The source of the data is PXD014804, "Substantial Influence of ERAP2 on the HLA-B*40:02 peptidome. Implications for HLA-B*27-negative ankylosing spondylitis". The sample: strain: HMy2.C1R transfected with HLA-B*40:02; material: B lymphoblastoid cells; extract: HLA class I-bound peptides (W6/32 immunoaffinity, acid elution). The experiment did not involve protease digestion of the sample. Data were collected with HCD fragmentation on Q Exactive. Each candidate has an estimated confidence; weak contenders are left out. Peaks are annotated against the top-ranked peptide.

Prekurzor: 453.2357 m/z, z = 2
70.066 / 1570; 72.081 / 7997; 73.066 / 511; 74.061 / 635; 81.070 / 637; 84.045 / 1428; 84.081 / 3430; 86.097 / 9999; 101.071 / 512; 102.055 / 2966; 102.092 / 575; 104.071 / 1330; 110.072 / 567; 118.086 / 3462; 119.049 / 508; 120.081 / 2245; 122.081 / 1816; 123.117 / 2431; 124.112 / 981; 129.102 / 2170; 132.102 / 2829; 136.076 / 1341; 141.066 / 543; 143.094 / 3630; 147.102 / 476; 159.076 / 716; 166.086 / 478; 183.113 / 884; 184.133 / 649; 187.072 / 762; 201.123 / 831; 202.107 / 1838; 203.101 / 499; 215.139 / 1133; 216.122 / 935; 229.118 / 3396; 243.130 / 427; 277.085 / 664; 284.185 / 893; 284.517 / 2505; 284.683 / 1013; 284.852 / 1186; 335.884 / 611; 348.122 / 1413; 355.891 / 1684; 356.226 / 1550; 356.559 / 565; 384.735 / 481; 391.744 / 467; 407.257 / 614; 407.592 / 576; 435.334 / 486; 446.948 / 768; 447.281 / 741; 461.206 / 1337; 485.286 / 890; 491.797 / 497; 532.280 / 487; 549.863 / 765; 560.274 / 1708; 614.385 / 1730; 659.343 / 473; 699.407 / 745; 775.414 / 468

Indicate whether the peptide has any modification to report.
Yes. Present: oxidation on M1.

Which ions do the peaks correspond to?
86.10 (imm(L/I)), 72.08 (imm(V)), 118.09 (y1), 229.12 (y2-18), 102.06 (imm(E)), 560.27 (b5), 84.05 (imm(E-18)), 348.12 (b3), 461.21 (b4), 277.09 (b2), 532.28 (a5), 659.34 (b6)

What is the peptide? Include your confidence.
M(ox)EALVVEV (0.99)